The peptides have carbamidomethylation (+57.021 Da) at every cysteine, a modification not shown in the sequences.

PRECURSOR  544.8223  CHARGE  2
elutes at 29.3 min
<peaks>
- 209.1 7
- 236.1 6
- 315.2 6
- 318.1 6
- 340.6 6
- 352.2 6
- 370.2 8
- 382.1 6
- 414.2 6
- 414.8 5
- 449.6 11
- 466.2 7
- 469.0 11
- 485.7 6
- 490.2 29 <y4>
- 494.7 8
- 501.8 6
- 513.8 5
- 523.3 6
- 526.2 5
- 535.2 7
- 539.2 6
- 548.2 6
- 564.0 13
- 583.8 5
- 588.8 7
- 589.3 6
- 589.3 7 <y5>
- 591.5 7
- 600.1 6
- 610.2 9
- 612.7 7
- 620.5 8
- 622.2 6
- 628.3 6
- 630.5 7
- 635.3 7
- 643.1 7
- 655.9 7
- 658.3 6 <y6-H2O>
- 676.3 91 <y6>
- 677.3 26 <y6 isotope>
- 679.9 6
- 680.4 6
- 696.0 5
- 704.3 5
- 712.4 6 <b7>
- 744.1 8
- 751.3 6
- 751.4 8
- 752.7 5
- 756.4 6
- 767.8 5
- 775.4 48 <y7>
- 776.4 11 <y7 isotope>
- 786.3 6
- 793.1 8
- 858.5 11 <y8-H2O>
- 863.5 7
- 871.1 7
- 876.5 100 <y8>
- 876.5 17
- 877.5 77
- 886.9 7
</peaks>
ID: VITVSVISDR [confident]
PTMs: none
Monoisotopic mass: 1087.6237 Da
Matched intensity: 43%
Bond coverage: 6 of 9
Protein match: 40S ribosomal protein S25 (A0A7L5NVI3)
Location: 69-78

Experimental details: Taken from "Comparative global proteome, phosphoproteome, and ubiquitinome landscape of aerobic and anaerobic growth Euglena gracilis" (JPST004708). The sample originates from Euglena gracilis. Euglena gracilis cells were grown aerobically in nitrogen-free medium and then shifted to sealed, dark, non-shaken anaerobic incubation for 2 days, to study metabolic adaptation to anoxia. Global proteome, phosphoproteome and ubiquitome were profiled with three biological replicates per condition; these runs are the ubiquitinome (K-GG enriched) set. Sample conditions: strain: NIES-48; material: cells; treatment: anaerobic (sealed, dark, no shaking, 2 days); medium: nitrogen-free modified Cramer-Myers medium pH 3.5; extract: K-epsilon-GG ubiquitin remnant peptide enrichment; method: timsTOF HT, 60 min gradient, DDA. Enzyme: trypsin. Low-resolution MS/MS; allow 0.5 m/z on fragment masses.